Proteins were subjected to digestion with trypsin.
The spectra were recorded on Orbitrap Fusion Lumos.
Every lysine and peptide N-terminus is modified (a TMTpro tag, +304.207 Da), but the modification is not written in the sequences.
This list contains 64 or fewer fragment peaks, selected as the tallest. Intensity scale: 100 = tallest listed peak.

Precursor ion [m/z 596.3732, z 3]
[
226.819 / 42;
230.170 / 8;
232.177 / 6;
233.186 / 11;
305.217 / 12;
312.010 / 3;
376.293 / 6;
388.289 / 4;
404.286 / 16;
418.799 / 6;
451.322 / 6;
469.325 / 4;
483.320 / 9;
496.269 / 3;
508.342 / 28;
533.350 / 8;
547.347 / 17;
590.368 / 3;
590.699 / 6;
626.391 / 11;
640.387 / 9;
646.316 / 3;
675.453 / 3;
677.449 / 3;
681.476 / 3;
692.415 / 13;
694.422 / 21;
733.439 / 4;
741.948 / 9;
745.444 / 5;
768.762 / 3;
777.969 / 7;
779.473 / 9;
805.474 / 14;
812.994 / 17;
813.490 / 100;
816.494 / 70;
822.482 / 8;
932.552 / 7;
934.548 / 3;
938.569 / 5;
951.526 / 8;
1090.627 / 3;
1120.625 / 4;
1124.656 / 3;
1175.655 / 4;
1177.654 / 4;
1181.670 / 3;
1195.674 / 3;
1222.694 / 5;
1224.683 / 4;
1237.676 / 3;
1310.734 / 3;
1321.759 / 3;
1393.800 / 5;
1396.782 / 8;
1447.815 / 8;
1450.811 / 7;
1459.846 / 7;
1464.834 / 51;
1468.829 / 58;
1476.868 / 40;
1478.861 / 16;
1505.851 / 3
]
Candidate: VKEQWGK
Probability correct: 0.99
Not ruled out: none
Calculated mass: 1786.0923 Da | Mass error: +3.1 ppm | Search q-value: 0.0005 | Precursor neutral mass: 1786.098 Da | Stretches of unproven order: none
Ions assigned: 305.217: cleaved tag; 376.293: a1; 404.286: b1; 418.799: b2^2; 451.322: y1; 483.320: b3^2; 508.342: y2; 547.347: b4^2; 590.368: precursor-H2O^3; 590.699: precursor-NH3^3; 640.387: b5^2; 692.415: y6^2; 694.422: y3; 822.482: y4; 951.526: y5